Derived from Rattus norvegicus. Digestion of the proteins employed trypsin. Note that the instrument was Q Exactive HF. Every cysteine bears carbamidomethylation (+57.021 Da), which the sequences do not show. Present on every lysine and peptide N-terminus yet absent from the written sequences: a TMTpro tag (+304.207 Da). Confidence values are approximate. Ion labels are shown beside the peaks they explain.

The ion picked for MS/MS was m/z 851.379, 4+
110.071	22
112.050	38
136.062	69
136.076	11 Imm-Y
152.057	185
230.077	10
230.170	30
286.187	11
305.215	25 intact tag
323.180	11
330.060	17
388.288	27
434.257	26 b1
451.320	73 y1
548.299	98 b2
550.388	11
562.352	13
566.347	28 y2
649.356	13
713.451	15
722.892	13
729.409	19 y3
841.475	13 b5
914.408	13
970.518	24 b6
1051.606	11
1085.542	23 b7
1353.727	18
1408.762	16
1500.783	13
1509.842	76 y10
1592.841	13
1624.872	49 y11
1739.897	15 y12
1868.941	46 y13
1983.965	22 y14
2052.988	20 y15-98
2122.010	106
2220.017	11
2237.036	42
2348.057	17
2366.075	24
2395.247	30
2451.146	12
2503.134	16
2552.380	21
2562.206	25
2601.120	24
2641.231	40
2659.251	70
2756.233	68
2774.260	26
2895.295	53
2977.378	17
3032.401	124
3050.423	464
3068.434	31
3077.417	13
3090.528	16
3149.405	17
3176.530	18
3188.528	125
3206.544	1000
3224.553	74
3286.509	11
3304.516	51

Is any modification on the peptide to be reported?
Yep: phosphorylation on S8 and phosphorylation on S9.

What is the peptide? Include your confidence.
  ENPPVEDS(ph)S(ph)DEDDRRSPGNLYDK (confidence 0.99)